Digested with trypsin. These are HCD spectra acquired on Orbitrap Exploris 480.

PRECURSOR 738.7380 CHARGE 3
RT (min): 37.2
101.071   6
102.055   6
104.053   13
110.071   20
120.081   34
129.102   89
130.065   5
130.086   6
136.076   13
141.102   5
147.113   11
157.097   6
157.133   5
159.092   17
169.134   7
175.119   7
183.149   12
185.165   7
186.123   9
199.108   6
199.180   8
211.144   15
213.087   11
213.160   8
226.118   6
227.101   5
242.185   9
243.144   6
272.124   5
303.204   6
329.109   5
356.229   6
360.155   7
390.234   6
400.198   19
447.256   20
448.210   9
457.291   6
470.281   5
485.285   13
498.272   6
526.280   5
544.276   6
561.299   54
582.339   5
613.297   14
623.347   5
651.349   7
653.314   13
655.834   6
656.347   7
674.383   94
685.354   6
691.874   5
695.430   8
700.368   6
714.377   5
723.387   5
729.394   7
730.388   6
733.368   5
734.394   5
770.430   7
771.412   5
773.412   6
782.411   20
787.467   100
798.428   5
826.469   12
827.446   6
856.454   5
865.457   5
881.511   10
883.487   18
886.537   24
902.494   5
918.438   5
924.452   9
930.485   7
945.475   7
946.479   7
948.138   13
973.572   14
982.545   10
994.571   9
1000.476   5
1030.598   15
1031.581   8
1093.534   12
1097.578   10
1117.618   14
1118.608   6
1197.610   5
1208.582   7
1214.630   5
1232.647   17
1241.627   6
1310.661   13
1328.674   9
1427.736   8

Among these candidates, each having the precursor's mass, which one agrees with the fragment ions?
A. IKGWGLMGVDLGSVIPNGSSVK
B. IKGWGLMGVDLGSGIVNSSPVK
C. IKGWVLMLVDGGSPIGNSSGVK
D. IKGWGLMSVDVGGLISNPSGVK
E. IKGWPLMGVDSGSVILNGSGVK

Answer: E, IKGWPLMGVDSGSVILNGSGVK.

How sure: 99%
Peak assignments: 147.113: y(1) | 303.204: y(3) | 390.234: y(4) | 447.256: y(5) | 561.299: y(6) | 674.383: y(7) | 787.467: y(8) | 886.537: y(9) | 973.572: y(10) | 1030.598: y(11) | 1117.618: y(12) | 1232.647: y(13) | 865.457: y(18)++ | 242.185: b(2) | 485.285: b(4) | 243.144: b(4)++ | 582.339: b(5) | 695.430: b(6) | 826.469: b(7) | 883.487: b(8) | 982.545: b(9) | 1097.578: b(10) | 1241.627: b(12) | 1328.674: b(13) | 1427.736: b(14) | 714.377: b(14)++ | 827.446: b(16)++ | 129.102: y(1)-H2O | 130.086: y(1)-NH3 | 544.276: y(6)-NH3 | 770.430: y(8)-NH3 | 1214.630: y(13)-H2O | 856.454: y(18)-H2O++ | 141.102: b(3)-H2O++ | 1310.661: b(13)-H2O | 655.834: b(13)-H2O++ | 457.291: a(4) | 157.097: int. GV | 183.149: int. PL-CO | 185.165: int. VI-CO | 186.123: int. KG | 211.144: int. PL | 213.160: int. VI | 272.124: int. GVD | 498.272: int. PLMGV | 613.297: int. PLMGVD | 104.053: imm. M | 159.092: imm. W